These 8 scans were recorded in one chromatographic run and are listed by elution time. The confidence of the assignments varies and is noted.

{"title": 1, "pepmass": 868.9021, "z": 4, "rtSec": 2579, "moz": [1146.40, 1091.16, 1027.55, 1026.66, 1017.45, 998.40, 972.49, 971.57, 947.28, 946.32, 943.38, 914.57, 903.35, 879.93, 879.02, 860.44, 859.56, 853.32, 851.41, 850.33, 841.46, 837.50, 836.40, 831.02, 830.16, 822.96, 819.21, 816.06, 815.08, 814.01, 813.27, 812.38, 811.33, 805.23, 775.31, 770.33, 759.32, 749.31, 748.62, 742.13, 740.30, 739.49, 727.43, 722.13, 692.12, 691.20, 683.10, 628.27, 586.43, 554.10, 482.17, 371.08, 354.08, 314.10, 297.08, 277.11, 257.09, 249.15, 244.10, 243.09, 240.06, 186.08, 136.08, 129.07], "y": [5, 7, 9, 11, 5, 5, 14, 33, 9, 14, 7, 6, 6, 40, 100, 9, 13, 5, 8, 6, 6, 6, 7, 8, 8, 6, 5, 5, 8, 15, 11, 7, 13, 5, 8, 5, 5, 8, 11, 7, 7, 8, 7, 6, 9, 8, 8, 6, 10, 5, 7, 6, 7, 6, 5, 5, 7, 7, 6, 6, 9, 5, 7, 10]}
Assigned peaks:
- 946.32: y8
- 879.02: y15 2+
- 914.57: y16 2+ +A
- 971.57: y18 2+ +GG
- 277.11: b2 +LY
- 775.31: b8
- 903.35: b9 +Q
- 1017.45: b11 +GG
- 1146.40: b12 +E
- 822.96: b17 2+
- 243.09: y2-H2O
- 1026.66: y19-H2O 2+
- 814.01: b17-H2O 2+
- 249.15: a2
- 136.08: immonium Y
- 947.28: y8 13C
Peptide: LYQGAGGQQGGEQQQGGAPPTEEEKPTEDKDEL at M+1
P(correct): 0.90
PTMs: none
Monoisotopic mass: 3470.5710 Da
Cleavages seen: 9 of 32
Organism: Exaiptasia diaphana
Neutral mass: 3471.579 Da (M+1 peak)

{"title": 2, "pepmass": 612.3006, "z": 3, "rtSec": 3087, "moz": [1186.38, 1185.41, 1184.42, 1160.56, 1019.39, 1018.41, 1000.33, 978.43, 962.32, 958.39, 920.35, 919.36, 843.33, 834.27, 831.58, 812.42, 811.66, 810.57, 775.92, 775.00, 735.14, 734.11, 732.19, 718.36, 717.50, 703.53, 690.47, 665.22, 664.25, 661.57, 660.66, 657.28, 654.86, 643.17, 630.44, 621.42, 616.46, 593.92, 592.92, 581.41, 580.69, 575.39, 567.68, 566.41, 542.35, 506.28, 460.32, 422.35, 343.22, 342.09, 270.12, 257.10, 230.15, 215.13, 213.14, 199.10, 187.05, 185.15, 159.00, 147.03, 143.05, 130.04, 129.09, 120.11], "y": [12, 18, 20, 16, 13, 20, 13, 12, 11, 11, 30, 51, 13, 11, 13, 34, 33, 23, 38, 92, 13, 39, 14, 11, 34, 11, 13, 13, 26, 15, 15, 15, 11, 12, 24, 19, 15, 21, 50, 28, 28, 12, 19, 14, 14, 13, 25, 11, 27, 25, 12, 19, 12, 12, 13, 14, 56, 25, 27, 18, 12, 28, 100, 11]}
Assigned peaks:
- 147.03: y1 +K
- 1000.33: y9
- 732.19: y13 2+
- 810.57: y15 2+ +GV
- 215.13: b2 +TI
- 834.27: b8
- 129.09: y1-H2O
- 187.05: a2
Peptide: TIGVNYSVGHALC[Carbamidomethyl]DEAK at M+1
P(correct): 0.65
Next best: anything else (confidence 0.35)
Neutral mass: 1833.880 Da (M+1 peak)

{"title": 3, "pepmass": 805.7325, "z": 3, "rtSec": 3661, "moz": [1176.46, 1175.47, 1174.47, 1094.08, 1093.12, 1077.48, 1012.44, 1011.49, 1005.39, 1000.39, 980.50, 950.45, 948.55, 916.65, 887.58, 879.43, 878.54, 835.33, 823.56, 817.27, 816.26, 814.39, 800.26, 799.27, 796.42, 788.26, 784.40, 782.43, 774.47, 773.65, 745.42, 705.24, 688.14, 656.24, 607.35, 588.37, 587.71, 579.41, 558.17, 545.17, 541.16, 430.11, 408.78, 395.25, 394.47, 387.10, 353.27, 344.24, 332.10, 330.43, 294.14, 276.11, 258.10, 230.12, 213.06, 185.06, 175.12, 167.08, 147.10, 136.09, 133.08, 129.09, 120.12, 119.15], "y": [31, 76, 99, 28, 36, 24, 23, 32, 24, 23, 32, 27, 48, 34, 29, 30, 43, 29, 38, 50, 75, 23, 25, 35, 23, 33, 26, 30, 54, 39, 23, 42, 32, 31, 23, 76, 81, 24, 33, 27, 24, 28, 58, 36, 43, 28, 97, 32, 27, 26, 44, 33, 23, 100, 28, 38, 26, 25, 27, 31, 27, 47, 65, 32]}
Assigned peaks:
- 175.12: y1 +R
- 607.35: y5
- 835.33: y7 +NN
- 1077.48: y10 +GGK
- 1174.47: y11 +P
- 587.71: y11 2+
- 745.42: y14 2+ +AED
- 823.56: y16 2+ +VG
- 887.58: y17 2+ +Q
- 1011.49: y19 2+ +TF
- 1093.12: y20 2+ +Y
- 230.12: b2 +TQ
- 814.39: y16-H2O 2+
- 213.06: b2-NH3
- 120.12: immonium F
- 136.09: immonium Y
- 1175.47: y11 13C
Peptide: TQYTFQVGAEDPGGKNNFVSVR at M+1
P(correct): 0.99
PTMs: none
Monoisotopic mass: 2413.1662 Da
Cleavages seen: 10 of 21
Organism: Exaiptasia diaphana
Neutral mass: 2414.176 Da (M+1 peak)

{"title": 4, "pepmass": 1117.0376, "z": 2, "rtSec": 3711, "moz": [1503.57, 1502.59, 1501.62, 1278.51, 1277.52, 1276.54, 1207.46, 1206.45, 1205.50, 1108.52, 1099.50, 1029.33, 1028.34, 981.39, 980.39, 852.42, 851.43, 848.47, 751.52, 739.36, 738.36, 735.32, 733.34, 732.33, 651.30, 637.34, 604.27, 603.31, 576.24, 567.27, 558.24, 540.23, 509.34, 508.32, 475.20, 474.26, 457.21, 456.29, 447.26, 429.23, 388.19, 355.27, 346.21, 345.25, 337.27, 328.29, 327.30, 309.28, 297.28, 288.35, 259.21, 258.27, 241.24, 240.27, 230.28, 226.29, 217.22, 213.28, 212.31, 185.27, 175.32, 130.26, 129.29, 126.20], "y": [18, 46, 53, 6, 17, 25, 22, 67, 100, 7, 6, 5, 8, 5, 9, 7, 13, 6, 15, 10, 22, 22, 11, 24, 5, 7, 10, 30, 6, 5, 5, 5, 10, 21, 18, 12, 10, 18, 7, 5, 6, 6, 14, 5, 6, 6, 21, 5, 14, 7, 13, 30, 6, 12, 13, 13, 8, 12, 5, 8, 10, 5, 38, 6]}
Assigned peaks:
- 175.32: y1 +R
- 288.35: y2 +I
- 508.32: y4 +GY
- 637.34: y5 +E
- 738.36: y6 +T
- 851.43: y7 +I
- 980.39: y8 +E
- 1205.50: y10 +PQ
- 1276.54: y11 +A
- 1501.62: y13 +PQ
- 751.52: y13 2+
- 258.27: b2 +[Carbamidomethyl]-VT
- 345.25: b3 +S
- 474.26: b4 +E
- 603.31: b5 +E
- 732.33: b6 +E
- 1028.34: b9 +PQA
- 240.27: b2-H2O
- 327.30: b3-H2O
- 456.29: b4-H2O
- 129.29: a1
- 230.28: a2
- 604.27: b5 13C
- 733.34: b6 13C
- 739.36: y6 13C
- 852.42: y7 13C
- 981.39: y8 13C
- 1029.33: b9 13C
- 1206.45: y10 13C
- 1277.52: y11 13C
- 1502.59: y13 13C
Peptide: [Carbamidomethyl]-VTSEEEPQAPQEITEGYIR
P(correct): 0.75
Next best: anything else (confidence 0.25)
Neutral mass: 2232.061 Da

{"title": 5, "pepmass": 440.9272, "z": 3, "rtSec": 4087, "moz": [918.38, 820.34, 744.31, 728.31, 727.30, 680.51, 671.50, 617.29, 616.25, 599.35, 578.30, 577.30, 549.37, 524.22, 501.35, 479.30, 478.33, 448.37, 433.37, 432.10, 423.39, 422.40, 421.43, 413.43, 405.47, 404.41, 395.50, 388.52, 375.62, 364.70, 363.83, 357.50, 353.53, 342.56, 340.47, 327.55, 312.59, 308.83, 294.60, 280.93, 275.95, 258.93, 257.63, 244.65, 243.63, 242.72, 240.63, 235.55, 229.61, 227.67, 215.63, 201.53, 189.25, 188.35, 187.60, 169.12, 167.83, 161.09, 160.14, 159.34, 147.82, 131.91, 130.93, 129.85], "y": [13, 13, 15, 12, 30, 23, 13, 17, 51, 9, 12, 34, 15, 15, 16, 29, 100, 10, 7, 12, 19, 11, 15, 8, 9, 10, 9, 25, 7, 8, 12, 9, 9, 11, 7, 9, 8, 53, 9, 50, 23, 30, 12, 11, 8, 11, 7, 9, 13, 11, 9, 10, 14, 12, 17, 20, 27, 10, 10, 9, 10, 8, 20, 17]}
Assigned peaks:
- 501.35: y4
- 616.25: y5 +D
- 308.83: y5 2+
- 744.31: y6 +Q
- 421.43: b3 +[Carbamidomethyl]-HLL
- 478.33: b4 +G
- 577.30: b5 +V
- 353.53: b6 2+ +Q
- 820.34: b7 +D
- 479.30: b4 13C
- 578.30: b5 13C
- 617.29: y5 13C
Peptide: [Carbamidomethyl]-HLLGVQDLLQK
P(correct): 0.45
Next best: H[Carbamidomethyl]LLGVQDLLQK (confidence 0.25); anything else (confidence 0.30)
The peaks do not settle the modification site.
Neutral mass: 1319.760 Da

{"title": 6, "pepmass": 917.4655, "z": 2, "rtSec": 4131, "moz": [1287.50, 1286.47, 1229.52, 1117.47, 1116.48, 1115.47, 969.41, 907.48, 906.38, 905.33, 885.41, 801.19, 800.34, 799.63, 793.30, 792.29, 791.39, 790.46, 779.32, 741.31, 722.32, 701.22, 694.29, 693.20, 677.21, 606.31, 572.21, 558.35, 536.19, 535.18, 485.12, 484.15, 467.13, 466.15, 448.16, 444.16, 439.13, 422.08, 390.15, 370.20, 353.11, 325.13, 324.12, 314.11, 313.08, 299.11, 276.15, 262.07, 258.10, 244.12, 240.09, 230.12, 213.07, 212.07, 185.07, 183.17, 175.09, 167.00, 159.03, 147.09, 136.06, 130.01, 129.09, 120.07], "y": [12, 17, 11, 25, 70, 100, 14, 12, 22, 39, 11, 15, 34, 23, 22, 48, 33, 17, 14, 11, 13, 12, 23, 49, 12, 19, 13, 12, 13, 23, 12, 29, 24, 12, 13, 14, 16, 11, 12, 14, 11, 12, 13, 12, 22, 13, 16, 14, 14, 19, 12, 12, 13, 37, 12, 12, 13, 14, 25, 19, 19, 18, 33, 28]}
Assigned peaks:
- 147.09: y1 +K
- 262.07: y2 +D
- 448.16: y3 +W
- 535.18: y4 +S
- 606.31: y5 +A
- 693.20: y6 +S
- 792.29: y7 +V
- 905.33: y8 +I
- 1115.47: y10 +PI
- 558.35: y10 2+
- 1229.52: y11 +N
- 1286.47: y12 +G
- 800.34: y15 2+ +PNT
- 129.09: y1-H2O
- 244.12: y2-H2O
- 701.22: b7-NH3
- 159.03: immonium W
- 694.29: y6 13C
- 793.30: y7 13C
- 906.38: y8 13C
- 1116.48: y10 13C
- 1287.50: y12 13C
Peptide: FSPNTGNPIIVSASWDK at M+1
P(correct): 0.99
PTMs: none
Monoisotopic mass: 1831.9105 Da
Cleavages seen: 12 of 16
Organism: Exaiptasia diaphana
Neutral mass: 1832.916 Da (M+1 peak)

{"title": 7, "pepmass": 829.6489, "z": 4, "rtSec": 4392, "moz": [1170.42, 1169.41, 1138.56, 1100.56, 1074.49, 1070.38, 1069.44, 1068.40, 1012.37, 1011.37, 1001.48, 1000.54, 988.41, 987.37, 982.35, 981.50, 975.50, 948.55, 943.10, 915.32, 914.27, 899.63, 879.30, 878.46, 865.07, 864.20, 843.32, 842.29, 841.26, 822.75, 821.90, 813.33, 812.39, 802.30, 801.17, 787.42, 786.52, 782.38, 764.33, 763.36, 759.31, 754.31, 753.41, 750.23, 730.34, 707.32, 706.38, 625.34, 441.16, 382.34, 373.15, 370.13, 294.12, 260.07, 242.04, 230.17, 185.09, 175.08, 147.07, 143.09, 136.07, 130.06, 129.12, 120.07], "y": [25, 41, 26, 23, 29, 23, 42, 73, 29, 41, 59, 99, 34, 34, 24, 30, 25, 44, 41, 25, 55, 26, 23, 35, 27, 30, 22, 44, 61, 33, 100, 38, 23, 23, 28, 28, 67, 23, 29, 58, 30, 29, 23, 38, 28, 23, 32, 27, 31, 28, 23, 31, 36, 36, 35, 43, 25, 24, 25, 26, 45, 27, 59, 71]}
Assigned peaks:
- 147.07: y1 +K
- 260.07: y2 +L
- 625.34: y5 +SYD
- 754.31: y6 +E
- 841.26: y7 +S
- 1011.37: y9 +GL
- 1068.40: y10 +G
- 1169.41: y11 +T
- 294.12: b2 +VH[Carbamidomethyl]
- 730.34: b6
- 801.17: b7 +A
- 914.27: b8 +L
- 786.52: b15 2+
- 821.90: b16 2+ +A
- 878.46: b17 2+ +L
- 943.10: b18 2+ +E
- 1000.54: b19 2+ +D
- 1074.49: b20 2+ +F
- 750.23: b21 3+ +T
- 242.04: y2-H2O
- 120.07: immonium F
- 136.07: immonium Y
- 915.32: b8 13C
- 1012.37: y9 13C
- 1069.44: y10 13C
- 1170.42: y11 13C
Peptide: VH[Carbamidomethyl]GSYEALKGGQTGEALEDFTGGLSESYDLK
P(correct): 0.65
Next best: anything else (confidence 0.35)
Neutral mass: 3314.566 Da

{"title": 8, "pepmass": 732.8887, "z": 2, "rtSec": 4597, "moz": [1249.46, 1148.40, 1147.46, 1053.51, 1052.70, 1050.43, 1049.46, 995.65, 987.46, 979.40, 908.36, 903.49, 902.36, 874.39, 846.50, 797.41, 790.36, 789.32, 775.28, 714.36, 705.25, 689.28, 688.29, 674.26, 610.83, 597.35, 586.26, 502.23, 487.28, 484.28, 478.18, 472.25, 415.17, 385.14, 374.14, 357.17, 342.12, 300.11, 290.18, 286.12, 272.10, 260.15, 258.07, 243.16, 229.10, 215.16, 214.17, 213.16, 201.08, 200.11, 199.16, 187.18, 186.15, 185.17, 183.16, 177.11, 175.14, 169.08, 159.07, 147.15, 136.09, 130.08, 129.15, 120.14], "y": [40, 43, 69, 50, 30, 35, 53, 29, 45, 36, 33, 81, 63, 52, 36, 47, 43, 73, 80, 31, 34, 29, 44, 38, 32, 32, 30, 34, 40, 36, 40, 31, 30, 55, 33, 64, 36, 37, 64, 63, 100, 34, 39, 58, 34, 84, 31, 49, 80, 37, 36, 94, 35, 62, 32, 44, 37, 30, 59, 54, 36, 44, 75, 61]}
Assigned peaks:
- 175.14: y1 +R
- 374.14: y3 +QA
- 502.23: y4 +Q
- 688.29: y5 +W
- 789.32: y6 +T
- 902.36: y7 +L
- 1049.46: y8 +F
- 1249.46: y10 +AE
- 215.16: b2 +TL
- 286.12: b3 +A
- 415.17: b4 +E
- 258.07: a3
- 120.14: immonium F
- 159.07: immonium W
- 790.36: y6 13C
- 1050.43: y8 13C
Peptide: TLAEFLTWQQAR at M+1
P(correct): 0.99
PTMs: none
Monoisotopic mass: 1462.7569 Da
Cleavages seen: 9 of 11
Neutral mass: 1463.763 Da (M+1 peak)

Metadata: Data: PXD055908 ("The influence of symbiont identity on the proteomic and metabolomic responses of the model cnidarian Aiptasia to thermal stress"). The sample under study is from Exaiptasia diaphana. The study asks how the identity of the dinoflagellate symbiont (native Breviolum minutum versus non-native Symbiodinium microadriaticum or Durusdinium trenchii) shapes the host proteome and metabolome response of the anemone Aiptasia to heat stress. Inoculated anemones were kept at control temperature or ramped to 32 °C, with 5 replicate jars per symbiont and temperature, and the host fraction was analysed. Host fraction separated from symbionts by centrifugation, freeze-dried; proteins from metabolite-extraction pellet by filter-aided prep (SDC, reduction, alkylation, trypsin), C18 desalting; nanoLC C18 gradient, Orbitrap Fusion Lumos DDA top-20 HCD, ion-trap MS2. Conditions of this sample: material: host tissue fraction (symbionts removed). Digestion enzyme: trypsin. Mass spectrometer: Orbitrap Fusion Lumos. Fragmentation method: HCD. MS2 resolution: low (0.5 m/z tolerance).